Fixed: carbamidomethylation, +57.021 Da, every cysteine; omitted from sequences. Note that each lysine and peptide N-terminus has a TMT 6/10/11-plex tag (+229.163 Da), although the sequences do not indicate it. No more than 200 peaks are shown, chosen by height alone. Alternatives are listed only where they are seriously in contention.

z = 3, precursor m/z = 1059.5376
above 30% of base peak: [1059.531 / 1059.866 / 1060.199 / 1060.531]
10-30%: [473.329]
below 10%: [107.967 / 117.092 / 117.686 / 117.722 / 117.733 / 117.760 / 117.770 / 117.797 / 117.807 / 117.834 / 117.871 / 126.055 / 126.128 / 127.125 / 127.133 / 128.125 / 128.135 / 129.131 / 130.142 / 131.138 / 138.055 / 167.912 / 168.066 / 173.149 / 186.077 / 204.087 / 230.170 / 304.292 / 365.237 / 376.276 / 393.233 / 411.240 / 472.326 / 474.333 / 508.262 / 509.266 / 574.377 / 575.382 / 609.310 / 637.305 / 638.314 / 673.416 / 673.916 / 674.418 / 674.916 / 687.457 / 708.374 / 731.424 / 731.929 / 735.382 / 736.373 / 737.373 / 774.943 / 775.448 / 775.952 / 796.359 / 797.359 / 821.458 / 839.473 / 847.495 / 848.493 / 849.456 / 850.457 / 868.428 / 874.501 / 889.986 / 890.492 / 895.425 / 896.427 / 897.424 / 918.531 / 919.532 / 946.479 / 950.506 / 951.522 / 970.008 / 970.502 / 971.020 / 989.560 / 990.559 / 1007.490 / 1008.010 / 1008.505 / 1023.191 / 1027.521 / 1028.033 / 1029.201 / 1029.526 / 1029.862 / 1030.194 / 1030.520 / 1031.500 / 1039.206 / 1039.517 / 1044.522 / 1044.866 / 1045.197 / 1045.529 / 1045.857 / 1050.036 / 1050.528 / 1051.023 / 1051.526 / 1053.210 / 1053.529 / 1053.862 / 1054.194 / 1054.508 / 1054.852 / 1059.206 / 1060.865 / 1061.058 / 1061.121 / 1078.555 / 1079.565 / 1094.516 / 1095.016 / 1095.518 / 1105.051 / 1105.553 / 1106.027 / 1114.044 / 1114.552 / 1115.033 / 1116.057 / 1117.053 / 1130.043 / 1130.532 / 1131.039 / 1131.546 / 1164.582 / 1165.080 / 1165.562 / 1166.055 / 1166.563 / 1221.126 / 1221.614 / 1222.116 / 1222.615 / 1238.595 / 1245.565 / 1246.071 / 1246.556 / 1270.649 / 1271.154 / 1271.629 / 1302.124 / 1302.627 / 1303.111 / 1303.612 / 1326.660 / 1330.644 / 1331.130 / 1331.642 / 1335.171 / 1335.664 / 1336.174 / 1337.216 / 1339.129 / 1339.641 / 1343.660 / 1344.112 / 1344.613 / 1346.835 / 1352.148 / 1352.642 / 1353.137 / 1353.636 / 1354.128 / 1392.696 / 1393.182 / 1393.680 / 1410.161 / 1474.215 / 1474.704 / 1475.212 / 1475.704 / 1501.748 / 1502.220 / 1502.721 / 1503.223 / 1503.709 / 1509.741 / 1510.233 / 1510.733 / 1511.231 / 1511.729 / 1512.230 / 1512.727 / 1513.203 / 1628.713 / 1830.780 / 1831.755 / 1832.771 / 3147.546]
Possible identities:
- YN(+0.98)EVLTQCCTESDKAACLTPK - 99%
Mods: deamidation on N2 | Molecular formula: C126[13C]12H225N30[15N]3O45S3 | Monoisotopic mass: 3175.5808 Da | Precursor error: +3.2 ppm | Explained intensity: 80% | Bond coverage: 20 of 20 | Protein: Albumin (Alb, P02770) | Residues: 185-205 | Organism: Rattus norvegicus | Order not fixed by the main ion series: none
Ions assigned: tag reporter = 126.128; tag reporter = 127.125; tag reporter = 127.133; tag reporter = 128.125; tag reporter = 128.135; tag reporter = 129.131; tag reporter = 130.142; tag reporter = 131.138; tag ion = 230.170; a1 = 365.237; y1 = 376.276; b1 = 393.233; y2 = 473.329; y2+i = 474.333; b2 = 508.262; b2+i = 509.266; y3 = 574.377; y3+i = 575.382; a3 = 609.310; b3 = 637.305; y8²⁺ = 673.916; y8²⁺+i = 674.418; y8²⁺+2i = 674.916; y4 = 687.457; a4 = 708.374; y9²⁺ = 731.424; y9²⁺+i = 731.929; b4 = 736.373; b4+i = 737.373; y10²⁺ = 774.943; y10²⁺+i = 775.448; y10²⁺+2i = 775.952; a5 = 821.458; y11²⁺ = 839.473; y5 = 847.495; y5+i = 848.493; b5 = 849.456; b5+i = 850.457; y12²⁺ = 889.986; y12²⁺+i = 890.492; y6 = 918.531; y6+i = 919.532; b6 = 950.506; y13²⁺ = 970.008; y13²⁺+i = 970.502; y7 = 989.560; y7+i = 990.559; y14²⁺ = 1050.036; p-H2O³⁺ = 1053.529; p-H2O³⁺+i = 1053.862; p-H2O³⁺+2i = 1054.194; p³⁺ = 1059.531; p³⁺+i = 1059.866; p³⁺+2i = 1060.199; p³⁺+3i = 1060.531; b7 = 1078.555; b7+i = 1079.565; b14²⁺ = 1094.516; b14²⁺+i = 1095.016; b14²⁺+2i = 1095.518; y15-H2O²⁺ = 1105.051; y15-H2O²⁺+i = 1105.553; y15²⁺ = 1114.044; y15²⁺+i = 1114.552; b15²⁺ = 1130.043; y16²⁺ = 1164.582; y16²⁺+i = 1165.080; b16²⁺ = 1165.562; b16²⁺+i = 1166.055; b16²⁺+2i = 1166.563; y17²⁺ = 1221.126; b8 = 1238.595; b17²⁺ = 1245.565; b17²⁺+i = 1246.071; y18²⁺ = 1270.649; y18²⁺+i = 1271.154; b18²⁺ = 1302.124; b18²⁺+i = 1302.627; y19-NH3²⁺ = 1326.660; y19²⁺ = 1335.171; y19²⁺+i = 1335.664; y19²⁺+2i = 1336.174; b19-NH3²⁺ = 1344.112; b19-NH3²⁺+i = 1344.613; y8 = 1346.835; b19²⁺ = 1352.642; b19²⁺+i = 1353.137; b19²⁺+2i = 1353.636; b19²⁺+3i = 1354.128; y20²⁺ = 1392.696; b11 = 1628.713; b13 = 1830.780

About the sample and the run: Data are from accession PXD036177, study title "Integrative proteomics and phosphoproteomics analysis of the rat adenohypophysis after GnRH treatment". Species of origin: Rattus norvegicus. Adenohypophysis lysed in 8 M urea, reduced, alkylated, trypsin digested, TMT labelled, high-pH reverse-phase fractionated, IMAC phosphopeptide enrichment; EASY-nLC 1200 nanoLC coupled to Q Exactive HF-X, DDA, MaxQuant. The sample: material: adenohypophysis; multiplexed conditions: negative control and GnRH (gonadorelin) treated. The protease used was trypsin. The peptide ions were fragmented by HCD.